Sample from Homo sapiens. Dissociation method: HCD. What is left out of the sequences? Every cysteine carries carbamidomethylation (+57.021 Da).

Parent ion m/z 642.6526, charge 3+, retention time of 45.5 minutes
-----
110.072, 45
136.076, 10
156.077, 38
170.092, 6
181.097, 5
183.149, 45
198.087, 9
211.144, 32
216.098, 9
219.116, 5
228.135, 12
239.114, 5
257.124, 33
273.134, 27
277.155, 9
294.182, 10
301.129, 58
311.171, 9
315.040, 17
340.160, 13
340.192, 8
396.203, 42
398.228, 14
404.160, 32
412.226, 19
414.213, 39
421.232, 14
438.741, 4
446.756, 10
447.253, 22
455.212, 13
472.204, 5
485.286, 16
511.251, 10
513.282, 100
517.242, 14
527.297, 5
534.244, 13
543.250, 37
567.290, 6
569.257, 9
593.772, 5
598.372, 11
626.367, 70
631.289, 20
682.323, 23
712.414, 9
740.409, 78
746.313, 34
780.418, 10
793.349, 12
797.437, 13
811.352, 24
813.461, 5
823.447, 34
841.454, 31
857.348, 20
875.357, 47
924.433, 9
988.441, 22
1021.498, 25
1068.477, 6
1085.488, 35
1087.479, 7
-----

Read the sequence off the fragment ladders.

The precursor appears at m/z 642.6526 with charge 3+; its neutral mass is 1924.936 Da.

In the y series, reading runs from the C-terminus and begins at water plus a proton (19.018):
y1 156.077: +137.059 = H
y2 257.124: +101.047 = T
y3 404.160: +147.036 = M(+15.99)
y4 517.242: +113.082 = L/I
y5 631.289: +114.047 = N
y6 746.313: +115.024 = D
y7 875.357: +129.044 = E
y8 988.441: +113.084 = L/I
y9 1085.488: +97.047 = P
Delta (MH+ - last y): 840.46 = a gap of unknown composition

Reading the b ions from the N-terminus, with a proton (1.007) as the start:
b2 301.129: +300.122 = possibly H + Y, or N + W
b3 414.213: +113.084 = L/I
b4 513.282: +99.069 = V
b5 626.367: +113.085 = L/I
b6 740.409: +114.042 = N
b7 841.454: +101.045 = T

The steps fix <gap 300.122>LVLNTPLEDNLM[Oxidation]TH, where a mass stands for residues that they leave open. Any L could be I.

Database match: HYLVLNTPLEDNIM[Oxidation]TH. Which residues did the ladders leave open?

The gap of 300.122 is HY, calculated 300.122.
Whole peptide: calculated 1924.935 Da, measured 1924.936.

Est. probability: 0.99
Peak identities: 156.08 (y1 +H), 257.12 (y2 +T), 404.16 (y3 +M[Oxidation]), 517.24 (y4 +I), 631.29 (y5 +N), 746.31 (y6 +D), 875.36 (y7 +E), 988.44 (y8 +L), 1085.49 (y9 +P), 543.25 (y9++), 593.77 (y10++ +T), 301.13 (b2 +HY), 414.21 (b3 +L), 513.28 (b4 +V), 626.37 (b5 +L), 740.41 (b6 +N), 841.45 (b7 +T), 421.23 (b7++), 239.11 (y2-H2O), 340.16 (y3-CH4SO), 567.29 (y5-CH4SO), 857.35 (y7-H2O), 1021.50 (y9-CH4SO), 511.25 (y9-CH4SO++), 534.24 (y9-H2O++), 396.20 (b3-H2O), 823.45 (b7-H2O), 412.23 (b7-H2O++), 273.13 (a2), 485.29 (a4), 598.37 (a5), 712.41 (a6), 813.46 (a7), 183.15 (internal PL-CO), 198.09 (internal NT-H2O), 211.14 (internal PL), 216.10 (internal NT), 228.14 (internal LN), 277.16 (internal YL), 455.21 (internal PLED), 472.20 (internal LEDN), 569.26 (internal PLEDN), 110.07 (imm. H), 136.08 (imm. Y)